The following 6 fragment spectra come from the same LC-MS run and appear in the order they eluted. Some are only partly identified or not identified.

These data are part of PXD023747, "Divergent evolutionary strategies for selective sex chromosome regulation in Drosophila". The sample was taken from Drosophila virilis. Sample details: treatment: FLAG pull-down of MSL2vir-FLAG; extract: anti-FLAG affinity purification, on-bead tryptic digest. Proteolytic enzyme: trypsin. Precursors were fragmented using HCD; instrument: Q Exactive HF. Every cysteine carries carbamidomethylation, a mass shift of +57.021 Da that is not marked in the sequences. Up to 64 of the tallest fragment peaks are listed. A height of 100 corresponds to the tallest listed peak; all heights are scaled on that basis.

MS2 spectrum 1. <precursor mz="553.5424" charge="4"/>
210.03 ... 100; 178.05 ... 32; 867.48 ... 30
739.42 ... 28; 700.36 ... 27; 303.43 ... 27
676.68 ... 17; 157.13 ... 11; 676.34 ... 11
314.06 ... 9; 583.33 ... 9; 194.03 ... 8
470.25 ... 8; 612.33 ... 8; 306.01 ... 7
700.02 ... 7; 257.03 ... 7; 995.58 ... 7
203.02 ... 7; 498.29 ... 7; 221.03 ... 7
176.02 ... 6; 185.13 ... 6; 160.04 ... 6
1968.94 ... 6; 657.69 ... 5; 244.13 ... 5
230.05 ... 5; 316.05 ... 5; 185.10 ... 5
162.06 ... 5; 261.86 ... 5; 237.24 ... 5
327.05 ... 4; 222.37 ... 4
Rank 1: IAGGNDKQGFPMKQGVLTHGR (prob. 90%)
Explained intensity: 34% | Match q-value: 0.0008
Peak identities:
y(3)++ +HGR	185.10
y(4) +T	470.25
y(5) +L	583.33
y(7) +GV	739.42
y(8) +Q	867.48
y(9) +K	995.58
y(9)++	498.29
y(11)++ +PM	612.33
y(19)+++	676.34
y(20)+++ +A	700.02
b(2) +IA	185.13
a(2)	157.13
y(19)+++ M+1	676.68

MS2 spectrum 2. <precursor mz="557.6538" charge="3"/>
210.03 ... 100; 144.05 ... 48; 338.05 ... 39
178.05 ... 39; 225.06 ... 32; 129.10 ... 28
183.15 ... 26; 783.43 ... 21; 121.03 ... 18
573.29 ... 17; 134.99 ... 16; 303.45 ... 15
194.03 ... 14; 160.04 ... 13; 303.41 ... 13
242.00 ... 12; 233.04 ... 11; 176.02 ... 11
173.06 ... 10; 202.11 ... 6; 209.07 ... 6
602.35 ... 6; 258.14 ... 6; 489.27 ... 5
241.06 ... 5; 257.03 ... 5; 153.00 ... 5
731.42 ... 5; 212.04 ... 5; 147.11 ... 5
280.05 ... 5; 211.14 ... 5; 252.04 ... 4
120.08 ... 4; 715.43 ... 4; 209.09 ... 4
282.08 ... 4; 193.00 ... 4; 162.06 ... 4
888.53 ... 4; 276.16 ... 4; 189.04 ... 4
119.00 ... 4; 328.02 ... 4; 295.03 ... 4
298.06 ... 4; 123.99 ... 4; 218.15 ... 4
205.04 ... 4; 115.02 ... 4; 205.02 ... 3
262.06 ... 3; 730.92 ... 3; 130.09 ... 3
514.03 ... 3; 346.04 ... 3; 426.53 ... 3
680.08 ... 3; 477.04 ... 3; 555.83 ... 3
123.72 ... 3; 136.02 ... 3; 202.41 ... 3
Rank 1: PLAKDLLHPLPAEEK (prob. 90%)
Explained intensity: 19% | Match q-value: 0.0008
Peak identities:
y(1) +K	147.11
y(2) +E	276.16
y(5) +PAE	573.29
y(7) +PL	783.43
y(13)++	730.92
b(2) +PL	211.14
b(8)	888.53
y(1)-H2O	129.10
y(1)-NH3	130.09
y(2)-H2O	258.14
a(2)	183.15
y(13)++ M+1	731.42

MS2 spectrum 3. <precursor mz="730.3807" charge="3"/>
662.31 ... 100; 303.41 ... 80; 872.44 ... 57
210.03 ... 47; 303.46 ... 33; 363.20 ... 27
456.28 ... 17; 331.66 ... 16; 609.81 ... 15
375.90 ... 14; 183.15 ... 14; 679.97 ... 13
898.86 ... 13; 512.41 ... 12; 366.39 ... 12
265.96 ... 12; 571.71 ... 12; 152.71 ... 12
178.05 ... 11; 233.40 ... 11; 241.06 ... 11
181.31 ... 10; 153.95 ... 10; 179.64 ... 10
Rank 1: SSMKIGRIEDVTPIPSDSTR (prob. 60%); alternatively something else (prob. 40%)
Peak identities:
y(3) +STR	363.20
y(6) +PSD	662.31
y(6)++	331.66
y(8) +PI	872.44

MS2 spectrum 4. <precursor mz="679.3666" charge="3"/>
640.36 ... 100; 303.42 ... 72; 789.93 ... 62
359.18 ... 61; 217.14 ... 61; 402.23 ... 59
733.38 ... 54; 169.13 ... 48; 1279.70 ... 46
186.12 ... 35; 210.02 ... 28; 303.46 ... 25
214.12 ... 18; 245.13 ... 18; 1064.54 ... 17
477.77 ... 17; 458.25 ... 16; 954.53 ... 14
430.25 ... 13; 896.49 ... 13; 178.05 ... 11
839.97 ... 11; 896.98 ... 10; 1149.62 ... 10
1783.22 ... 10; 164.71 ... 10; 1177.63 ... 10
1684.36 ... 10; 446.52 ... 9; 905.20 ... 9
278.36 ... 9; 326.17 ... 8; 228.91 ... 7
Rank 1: IMNVIGEPIDERGPIPSAK (prob. 90%)
Explained intensity: 68% | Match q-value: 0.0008
Peak identities:
y(4)	402.23
y(9)	954.53
y(9)++	477.77
y(12) +PID	1279.70
y(12)++	640.36
y(14)++ +GE	733.38
y(15)++ +I	789.93
y(17)++ +NV	896.49
b(2) +IM	245.13
b(3) +N	359.18
b(4) +V	458.25
b(10)-H2O	1064.54
a(2)	217.14
a(4)	430.25
int(NV-CO)	186.12
int(NV)	214.12
int(PID)	326.17

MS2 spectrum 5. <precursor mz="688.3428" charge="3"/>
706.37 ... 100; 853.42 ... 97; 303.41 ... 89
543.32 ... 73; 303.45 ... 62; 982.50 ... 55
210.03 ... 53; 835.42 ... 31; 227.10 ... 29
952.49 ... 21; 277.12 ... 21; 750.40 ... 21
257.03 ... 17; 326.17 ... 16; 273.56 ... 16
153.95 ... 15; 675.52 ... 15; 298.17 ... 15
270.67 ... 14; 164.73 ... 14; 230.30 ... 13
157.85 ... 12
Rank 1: TGGSKGFAFVEFEYPEVAK (prob. 90%)
Explained intensity: 56% | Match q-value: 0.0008
Peak identities:
y(5)	543.32
y(6) +Y	706.37
y(7) +E	835.42
y(8) +F	982.50
b(9)	853.42
b(10) +V	952.49
int(PE)	227.10
int(EF)	277.12
int(PEV)	326.17

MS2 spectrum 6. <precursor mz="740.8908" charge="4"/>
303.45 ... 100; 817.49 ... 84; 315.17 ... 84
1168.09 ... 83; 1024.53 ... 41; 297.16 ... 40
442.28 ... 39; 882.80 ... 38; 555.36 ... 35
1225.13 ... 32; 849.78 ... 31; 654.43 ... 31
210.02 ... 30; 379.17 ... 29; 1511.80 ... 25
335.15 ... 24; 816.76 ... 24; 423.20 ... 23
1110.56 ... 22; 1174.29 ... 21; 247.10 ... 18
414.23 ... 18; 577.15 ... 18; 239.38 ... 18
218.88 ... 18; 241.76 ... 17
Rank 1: NSIVVIDATPFRQWYESHYVLPLGR (prob. 90%)
Explained intensity: 60% | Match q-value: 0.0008
Peak identities:
y(4)	442.28
y(5) +L	555.36
y(6) +V	654.43
y(7) +Y	817.49
y(16)++	1024.53
y(18)++ +AT	1110.56
y(19)++ +D	1168.09
y(20)+++ +I	816.76
y(21)+++ +V	849.78
y(22)+++ +V	882.80
b(3) +NSI	315.17
b(4) +V	414.23
b(3)-H2O	297.16